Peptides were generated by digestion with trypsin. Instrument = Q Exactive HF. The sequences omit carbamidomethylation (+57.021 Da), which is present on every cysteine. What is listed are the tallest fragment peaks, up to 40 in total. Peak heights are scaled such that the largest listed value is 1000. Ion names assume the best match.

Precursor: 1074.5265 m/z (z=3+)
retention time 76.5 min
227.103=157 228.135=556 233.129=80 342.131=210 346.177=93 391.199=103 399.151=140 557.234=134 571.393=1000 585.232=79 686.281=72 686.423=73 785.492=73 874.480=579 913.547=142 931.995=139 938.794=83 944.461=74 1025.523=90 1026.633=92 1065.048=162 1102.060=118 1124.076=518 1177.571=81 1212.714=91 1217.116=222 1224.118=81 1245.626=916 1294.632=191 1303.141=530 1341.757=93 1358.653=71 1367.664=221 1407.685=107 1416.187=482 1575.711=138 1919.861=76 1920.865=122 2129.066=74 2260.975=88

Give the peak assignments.
y5+ 571.39, y6+ 686.42, y7+ 785.49, y8+ 913.55, y9+ 1026.63, y10+ 1212.71, y11+ 1341.76, y14++ 874.48, y15++ 932.00, y19++ 1124.08, y20++ 1217.12, y21++ 1245.63, y22++ 1303.14, y23++ 1367.66, y24++ 1416.19, y24+++ 944.46, b2+ 228.14, b3+ 391.20, y18-NH3+ 2129.07, y18-NH3++ 1065.05, y22-NH3++ 1294.63, y23-H2O++ 1358.65, y24-NH3++ 1407.69, int PE 227.10, int PEN(+0.98) 342.13, int PEN(+0.98)G 399.15, int PEN(+0.98)GW 585.23, int PEN(+0.98)GWT 686.28

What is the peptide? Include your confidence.
LNYPEN(+0.98)GWTPGEDSYREWIQVDLGLLR, probability 99%